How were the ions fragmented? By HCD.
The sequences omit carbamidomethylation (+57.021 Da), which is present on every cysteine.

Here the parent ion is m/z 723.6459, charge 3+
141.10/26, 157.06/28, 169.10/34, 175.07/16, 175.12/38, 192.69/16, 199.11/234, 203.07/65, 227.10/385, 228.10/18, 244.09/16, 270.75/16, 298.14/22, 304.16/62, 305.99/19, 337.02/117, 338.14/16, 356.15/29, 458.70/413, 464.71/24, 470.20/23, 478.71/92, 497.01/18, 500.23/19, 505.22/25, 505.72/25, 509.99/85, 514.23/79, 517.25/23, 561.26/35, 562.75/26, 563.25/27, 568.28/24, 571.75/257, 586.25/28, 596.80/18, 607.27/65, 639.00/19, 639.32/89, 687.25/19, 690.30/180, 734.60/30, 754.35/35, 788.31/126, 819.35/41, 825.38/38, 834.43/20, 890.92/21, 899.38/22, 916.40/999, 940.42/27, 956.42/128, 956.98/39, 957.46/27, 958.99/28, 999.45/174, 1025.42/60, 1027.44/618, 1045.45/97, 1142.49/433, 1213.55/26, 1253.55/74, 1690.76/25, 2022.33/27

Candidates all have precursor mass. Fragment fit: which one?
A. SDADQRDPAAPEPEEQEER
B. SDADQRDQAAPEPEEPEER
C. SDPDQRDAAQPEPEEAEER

The answer is A. The b and y ions that match come to 21 for A, 6 for B and 7 for C.

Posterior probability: 0.99
Matched peaks:
141.10 PA-CO internal
169.10 PA internal
175.07 a2
175.12 y1
199.11 PE-CO internal
203.07 b2
227.10 PE internal
244.09 DQ internal
298.14 APE internal
304.16 y2
338.14 EPE-H2O internal
356.15 EPE internal
458.70 y7(2+)
470.20 b9-NH3(2+)
478.71 b9(2+)
505.22 b10-H2O(2+)
505.72 b10-NH3(2+)
514.23 b10(2+)
561.26 y4
562.75 b11(2+)
563.25 b11(2+)+i
571.75 y9(2+)
607.27 y10(2+)
690.30 y5
788.31 b7
819.35 y6
890.92 y15(2+)
899.38 y7-NH3
916.40 y7
956.42 b9
999.45 a10
1027.44 b10
1045.45 y8
1142.49 y9
1213.55 y10
1253.55 b12